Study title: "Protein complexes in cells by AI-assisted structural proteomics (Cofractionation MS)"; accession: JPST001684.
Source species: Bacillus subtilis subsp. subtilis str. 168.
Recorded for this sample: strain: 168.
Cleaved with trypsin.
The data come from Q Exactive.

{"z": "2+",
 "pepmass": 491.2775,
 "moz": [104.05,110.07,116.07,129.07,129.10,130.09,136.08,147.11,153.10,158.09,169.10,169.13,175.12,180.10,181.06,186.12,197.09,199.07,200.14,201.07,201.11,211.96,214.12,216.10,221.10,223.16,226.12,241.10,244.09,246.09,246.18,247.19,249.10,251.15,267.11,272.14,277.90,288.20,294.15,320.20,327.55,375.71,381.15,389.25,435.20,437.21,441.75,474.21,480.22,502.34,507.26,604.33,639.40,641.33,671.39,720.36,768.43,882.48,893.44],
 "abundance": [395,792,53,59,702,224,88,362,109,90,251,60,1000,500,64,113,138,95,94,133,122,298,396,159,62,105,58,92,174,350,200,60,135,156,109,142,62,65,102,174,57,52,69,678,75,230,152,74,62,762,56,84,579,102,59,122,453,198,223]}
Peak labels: y1 (175.12) | imm. H (110.07) | y4 (502.34) | y3 (389.25) | y5 (639.40) | y6 (768.43) | b2 (214.12) | y7 (882.48) | y5(2+) (320.20) | int. NE (244.09) | int. NE-CO (216.10) | int. HI (251.15) | y7(2+) (441.75) | b2-NH3 (197.09) | int. EH-H2O (249.10) | a2 (186.12) | int. EH (267.11) | int. HI-CO (223.16) | y1-NH3 (158.09) | int. NEH (381.15) | y2 (288.20) | b4 (480.22) | y6-H2O(2+) (375.71)
Assignment: VNEHITIR
Confidence in the match: very high, 99%
Calculated monoisotopic mass: 980.5403 Da | Mass error: +0.1 ppm | Matched intensity: 53% | Bond coverage: 7 of 7 | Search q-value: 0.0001 | Protein: Putative ribosomal N-acetyltransferase YdaF (ydaF, P96579) | Taxon: Bacillus subtilis